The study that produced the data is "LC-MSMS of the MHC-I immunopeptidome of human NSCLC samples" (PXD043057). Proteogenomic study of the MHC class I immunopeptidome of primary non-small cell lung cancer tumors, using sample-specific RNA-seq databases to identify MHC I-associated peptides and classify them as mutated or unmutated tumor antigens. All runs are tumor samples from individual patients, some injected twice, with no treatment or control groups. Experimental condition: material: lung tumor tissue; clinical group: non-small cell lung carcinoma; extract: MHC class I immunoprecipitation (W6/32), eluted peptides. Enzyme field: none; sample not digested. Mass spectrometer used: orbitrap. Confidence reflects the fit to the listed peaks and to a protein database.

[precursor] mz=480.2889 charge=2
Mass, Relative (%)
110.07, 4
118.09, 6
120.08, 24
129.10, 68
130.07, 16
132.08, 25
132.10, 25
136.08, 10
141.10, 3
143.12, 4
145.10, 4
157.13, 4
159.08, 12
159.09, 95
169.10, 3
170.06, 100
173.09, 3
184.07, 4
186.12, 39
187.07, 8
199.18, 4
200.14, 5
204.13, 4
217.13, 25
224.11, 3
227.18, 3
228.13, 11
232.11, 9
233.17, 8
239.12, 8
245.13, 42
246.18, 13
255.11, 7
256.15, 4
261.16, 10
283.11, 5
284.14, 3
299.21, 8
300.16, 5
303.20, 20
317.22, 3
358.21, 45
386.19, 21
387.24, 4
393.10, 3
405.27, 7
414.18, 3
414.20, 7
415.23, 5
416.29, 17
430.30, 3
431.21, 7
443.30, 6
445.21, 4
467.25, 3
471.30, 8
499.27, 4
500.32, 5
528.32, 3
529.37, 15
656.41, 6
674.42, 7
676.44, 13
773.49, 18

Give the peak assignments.
118.09 is y1 +V, 246.18 is y2 +K, 303.20 is y3 +G, 416.29 is y4 +L, 529.37 is y5 +L, 676.44 is y6 +F, 773.49 is y7 +P, 284.14 is b2 +WP, 431.21 is b3 +F, 256.15 is a2, 299.21 is int. LGK, 358.21 is int. PFL, 471.30 is int. PFLL, 528.32 is int. PFLLG, 656.41 is int. PFLLGK, 120.08 is F immonium, 159.09 is W immonium

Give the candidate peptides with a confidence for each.
WPFLLGKV, near certain, 99%